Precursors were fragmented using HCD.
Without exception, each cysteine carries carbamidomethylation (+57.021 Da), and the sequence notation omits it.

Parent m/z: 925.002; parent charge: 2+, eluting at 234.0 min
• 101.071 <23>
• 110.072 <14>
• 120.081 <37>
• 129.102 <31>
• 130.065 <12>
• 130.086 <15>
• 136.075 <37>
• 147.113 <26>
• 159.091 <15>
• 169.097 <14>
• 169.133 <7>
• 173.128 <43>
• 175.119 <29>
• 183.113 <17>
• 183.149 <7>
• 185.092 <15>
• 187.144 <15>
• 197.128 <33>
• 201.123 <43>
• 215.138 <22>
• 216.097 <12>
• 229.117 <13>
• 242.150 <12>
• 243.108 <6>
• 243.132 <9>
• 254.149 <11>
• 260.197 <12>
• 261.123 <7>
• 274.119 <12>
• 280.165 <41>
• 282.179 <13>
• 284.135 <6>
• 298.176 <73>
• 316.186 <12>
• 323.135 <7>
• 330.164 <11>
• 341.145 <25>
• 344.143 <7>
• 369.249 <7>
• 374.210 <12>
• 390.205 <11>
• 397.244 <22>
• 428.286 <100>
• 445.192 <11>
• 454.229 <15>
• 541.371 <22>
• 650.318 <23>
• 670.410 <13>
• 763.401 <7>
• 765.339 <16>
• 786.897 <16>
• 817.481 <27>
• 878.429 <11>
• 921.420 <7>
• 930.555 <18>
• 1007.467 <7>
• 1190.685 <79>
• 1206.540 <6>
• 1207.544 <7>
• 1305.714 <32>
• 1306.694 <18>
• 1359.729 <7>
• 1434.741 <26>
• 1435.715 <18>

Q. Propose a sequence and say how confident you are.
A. LTTVEDPYLFELPALK [99%]

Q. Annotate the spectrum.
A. imm F at 120.081, y1-H2O at 129.102, y1-NH3 at 130.086, imm Y at 136.075, y1 at 147.113, int. PA at 169.097, int. TV-CO at 173.128, int. TV-H2O at 183.113, a2 at 187.144, b2-H2O at 197.128, int. TV at 201.123, b2 at 215.138, int. VE at 229.117, int. EL at 243.132, y2 at 260.197, int. PY at 261.123, int. LPA at 282.179, b3-H2O at 298.176, b3 at 316.186, int. TVE at 330.164, int. VED at 344.143, int. PYL at 374.210, b4-H2O at 397.244, y4 at 428.286, int. TVED at 445.192, y5 at 541.371, int. PYLFE at 650.318, y6 at 670.410, int. PYLFEL at 763.401, y7 at 817.481, y8 at 930.555, y10 at 1190.685, y11 at 1305.714, y12 at 1434.741

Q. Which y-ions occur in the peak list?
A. y1, y2, y4, y5, y6, y7, y8, y10, y11 and y12.